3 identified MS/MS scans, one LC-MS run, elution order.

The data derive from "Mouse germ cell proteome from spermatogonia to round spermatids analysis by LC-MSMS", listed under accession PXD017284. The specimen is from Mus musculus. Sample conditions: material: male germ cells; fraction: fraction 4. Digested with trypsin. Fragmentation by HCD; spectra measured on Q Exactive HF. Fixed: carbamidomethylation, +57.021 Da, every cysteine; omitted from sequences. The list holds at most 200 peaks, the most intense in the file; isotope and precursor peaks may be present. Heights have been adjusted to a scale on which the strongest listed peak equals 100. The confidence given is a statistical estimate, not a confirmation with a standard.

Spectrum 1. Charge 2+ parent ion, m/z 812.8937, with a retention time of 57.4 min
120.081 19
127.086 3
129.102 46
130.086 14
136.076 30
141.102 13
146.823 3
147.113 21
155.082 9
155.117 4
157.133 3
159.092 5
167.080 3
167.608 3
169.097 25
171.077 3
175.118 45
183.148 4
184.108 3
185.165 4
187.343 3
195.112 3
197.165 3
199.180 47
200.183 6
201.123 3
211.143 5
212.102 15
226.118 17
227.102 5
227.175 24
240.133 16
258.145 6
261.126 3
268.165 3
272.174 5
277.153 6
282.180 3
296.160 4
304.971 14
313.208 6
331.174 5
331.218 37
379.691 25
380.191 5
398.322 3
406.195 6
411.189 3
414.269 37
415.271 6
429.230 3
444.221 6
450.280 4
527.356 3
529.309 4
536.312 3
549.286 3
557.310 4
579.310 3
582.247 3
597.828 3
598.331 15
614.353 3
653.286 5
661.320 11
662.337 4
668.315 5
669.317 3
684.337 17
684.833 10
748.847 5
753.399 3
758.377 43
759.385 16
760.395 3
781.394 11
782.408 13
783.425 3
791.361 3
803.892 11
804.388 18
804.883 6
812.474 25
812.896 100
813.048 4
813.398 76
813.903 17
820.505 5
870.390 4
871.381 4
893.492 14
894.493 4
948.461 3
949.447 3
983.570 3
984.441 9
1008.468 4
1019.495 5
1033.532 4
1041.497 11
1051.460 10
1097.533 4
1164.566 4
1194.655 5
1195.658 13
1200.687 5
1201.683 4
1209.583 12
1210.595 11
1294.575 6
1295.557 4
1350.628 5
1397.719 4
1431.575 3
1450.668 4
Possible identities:
1. KEWLTNFMEDRR	confident
Bond coverage: 6 of 11; Precursor neutral mass: 1623.773 Da
Peaks accounted for: y1+ = 175.118, y2+ = 331.218, y10++ = 684.337, y11++ = 748.847, b2+ = 258.145, b3+ = 444.221, b4+ = 557.310, b10+ = 1294.575, b11+ = 1450.668, y2-H2O+ = 313.208, y8-NH3+ = 1051.460, y10-NH3+ = 1350.628, b2-H2O+ = 240.133, a4+ = 529.309, p-H2O++ = 803.892, p-NH3++ = 804.388, p++ = 812.896, imm. F = 120.081, imm. W = 159.092, y10++ isotope = 684.833, p-NH3++ isotope = 804.883, p++ isotope = 813.398, p++ 2nd isotope = 813.903

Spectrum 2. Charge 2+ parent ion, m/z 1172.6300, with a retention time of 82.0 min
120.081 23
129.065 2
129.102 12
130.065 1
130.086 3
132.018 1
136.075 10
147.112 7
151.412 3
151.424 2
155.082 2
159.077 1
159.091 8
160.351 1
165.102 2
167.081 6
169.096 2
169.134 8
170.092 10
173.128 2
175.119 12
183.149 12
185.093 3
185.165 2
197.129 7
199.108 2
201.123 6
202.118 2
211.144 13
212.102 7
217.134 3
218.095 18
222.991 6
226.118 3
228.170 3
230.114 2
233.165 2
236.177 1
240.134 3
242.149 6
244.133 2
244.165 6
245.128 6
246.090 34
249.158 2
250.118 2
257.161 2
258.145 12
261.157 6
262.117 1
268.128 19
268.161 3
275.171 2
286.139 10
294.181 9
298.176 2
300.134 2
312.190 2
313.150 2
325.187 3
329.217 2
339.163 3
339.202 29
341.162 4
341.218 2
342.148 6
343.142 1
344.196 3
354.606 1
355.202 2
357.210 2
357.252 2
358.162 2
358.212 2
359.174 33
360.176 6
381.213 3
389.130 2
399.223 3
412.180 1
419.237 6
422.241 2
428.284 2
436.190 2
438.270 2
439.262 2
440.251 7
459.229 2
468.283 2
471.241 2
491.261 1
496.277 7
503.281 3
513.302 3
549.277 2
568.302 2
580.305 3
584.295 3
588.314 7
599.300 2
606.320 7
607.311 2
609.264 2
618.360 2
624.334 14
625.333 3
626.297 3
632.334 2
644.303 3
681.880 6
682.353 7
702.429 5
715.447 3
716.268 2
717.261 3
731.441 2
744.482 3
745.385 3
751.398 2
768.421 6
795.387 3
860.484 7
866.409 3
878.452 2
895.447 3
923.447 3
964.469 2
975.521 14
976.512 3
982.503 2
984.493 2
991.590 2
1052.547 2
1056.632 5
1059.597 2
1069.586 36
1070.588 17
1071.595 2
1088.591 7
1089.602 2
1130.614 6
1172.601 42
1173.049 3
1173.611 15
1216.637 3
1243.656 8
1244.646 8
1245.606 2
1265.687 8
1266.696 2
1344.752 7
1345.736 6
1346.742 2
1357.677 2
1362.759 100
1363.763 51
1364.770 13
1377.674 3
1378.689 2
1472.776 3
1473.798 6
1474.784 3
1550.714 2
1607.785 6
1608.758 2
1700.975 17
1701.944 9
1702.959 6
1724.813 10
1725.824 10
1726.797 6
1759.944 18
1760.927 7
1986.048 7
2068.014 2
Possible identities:
1. NMLPSTPLQPPVPNLLEDIQK	fairly confident
Bond coverage: 8 of 20; Precursor neutral mass: 2343.245 Da
Peaks accounted for: y1+ = 147.112, y2+ = 275.171, y4+ = 503.281, y9+ = 1069.586, y12+ = 1362.759, y12++ = 681.880, y15+ = 1700.975, b2+ = 246.090, b3+ = 359.174, b6+ = 644.303, b9+ = 982.503, y1-H2O+ = 129.102, y1-NH3+ = 130.086, y2-H2O+ = 257.161, y2-NH3+ = 258.145, y9-NH3+ = 1052.547, y12-H2O+ = 1344.752, y12-NH3+ = 1345.736, y13-NH3+ = 1473.798, b3-H2O+ = 341.162, b3-NH3+ = 342.148, b6-H2O+ = 626.297, a2+ = 218.095, internal PST-H2O = 268.128, internal PST = 286.139, internal PPV = 294.181, internal LPS = 298.176, internal TPL = 312.190, internal PNL = 325.187, internal PLQ = 339.202, internal NLL = 341.218, internal LED = 358.162, internal LPST = 399.223, internal QPPV = 422.241, internal PNLL = 438.270, internal TPLQ = 440.251, internal LLED = 471.241, internal PSTPL = 496.277, internal PPVPNL = 618.360, internal PSTPLQ = 624.334, b3+ isotope = 360.176, internal PSTPLQ isotope = 625.333, y9+ isotope = 1070.588, y9+ 2nd isotope = 1071.595, y12-NH3+ isotope = 1346.742, y12+ isotope = 1363.763, y12+ 2nd isotope = 1364.770

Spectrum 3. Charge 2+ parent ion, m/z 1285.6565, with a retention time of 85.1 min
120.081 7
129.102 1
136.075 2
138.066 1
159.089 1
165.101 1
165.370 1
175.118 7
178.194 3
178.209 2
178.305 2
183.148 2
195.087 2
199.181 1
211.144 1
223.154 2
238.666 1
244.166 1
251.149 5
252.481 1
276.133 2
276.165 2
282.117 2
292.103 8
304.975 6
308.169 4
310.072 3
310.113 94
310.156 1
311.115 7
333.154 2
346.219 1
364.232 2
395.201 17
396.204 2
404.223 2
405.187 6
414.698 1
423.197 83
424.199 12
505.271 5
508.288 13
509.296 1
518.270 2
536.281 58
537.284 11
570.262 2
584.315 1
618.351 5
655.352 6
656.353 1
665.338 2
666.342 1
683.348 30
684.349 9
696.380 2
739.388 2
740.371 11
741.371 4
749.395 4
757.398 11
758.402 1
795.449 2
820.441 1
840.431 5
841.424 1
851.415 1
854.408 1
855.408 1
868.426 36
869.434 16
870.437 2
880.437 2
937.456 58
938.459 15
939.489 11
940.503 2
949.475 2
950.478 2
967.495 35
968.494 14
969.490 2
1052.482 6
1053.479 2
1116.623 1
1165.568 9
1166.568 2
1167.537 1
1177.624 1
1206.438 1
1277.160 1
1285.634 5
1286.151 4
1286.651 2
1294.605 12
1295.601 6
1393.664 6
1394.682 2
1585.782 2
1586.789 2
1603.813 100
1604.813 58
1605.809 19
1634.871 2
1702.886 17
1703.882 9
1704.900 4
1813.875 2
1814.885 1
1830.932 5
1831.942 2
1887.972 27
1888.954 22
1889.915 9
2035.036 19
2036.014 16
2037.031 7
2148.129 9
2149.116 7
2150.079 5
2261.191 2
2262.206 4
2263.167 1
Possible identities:
1. DGHLLFGQVPLVEIDGMMLTQTR	confident
Bond coverage: 19 of 22; Precursor neutral mass: 2569.298 Da
Peaks accounted for: y1+ = 175.118, y2+ = 276.165, y3+ = 404.223, y4+ = 505.271, y5+ = 618.351, y6+ = 749.395, y7+ = 880.437, y8+ = 937.456, y9+ = 1052.482, y10+ = 1165.568, y11+ = 1294.605, y12+ = 1393.664, y14+ = 1603.813, y15+ = 1702.886, y16+ = 1830.932, y17+ = 1887.972, y18+ = 2035.036, y19+ = 2148.129, y20+ = 2261.191, b3+ = 310.113, b4+ = 423.197, b5+ = 536.281, b6+ = 683.348, b7+ = 740.371, b8+ = 868.426, b9+ = 967.495, b11+ = 1177.624, b3-H2O+ = 292.103, b4-H2O+ = 405.187, b5-H2O+ = 518.270, b6-H2O+ = 665.338, b9-H2O+ = 949.475, b20-NH3+ = 2150.079, a3+ = 282.117, a4+ = 395.201, a5+ = 508.288, a6+ = 655.352, a8+ = 840.431, internal PL-CO = 183.148, internal GH = 195.087, internal PL = 211.144, internal HL-CO = 223.154, internal HL = 251.149, internal GHL = 308.169, internal FGQ = 333.154, internal HLL = 364.232, imm. F = 120.081, b3+ isotope = 311.115, a4+ isotope = 396.204, b4+ isotope = 424.199, a5+ isotope = 509.296, b5+ isotope = 537.284, a6+ isotope = 656.353, b6-H2O+ isotope = 666.342, b6+ isotope = 684.349, b7+ isotope = 741.371, b8+ isotope = 869.434, b8+ 2nd isotope = 870.437, y8+ isotope = 938.459, b9-H2O+ isotope = 950.478, b9+ isotope = 968.494, b9+ 2nd isotope = 969.490, y9+ isotope = 1053.479, y10+ isotope = 1166.568, y11+ isotope = 1295.601, y14+ isotope = 1604.813, y14+ 2nd isotope = 1605.809, y15+ isotope = 1703.882, y16+ isotope = 1831.942, y19+ isotope = 2149.116, y20+ isotope = 2262.206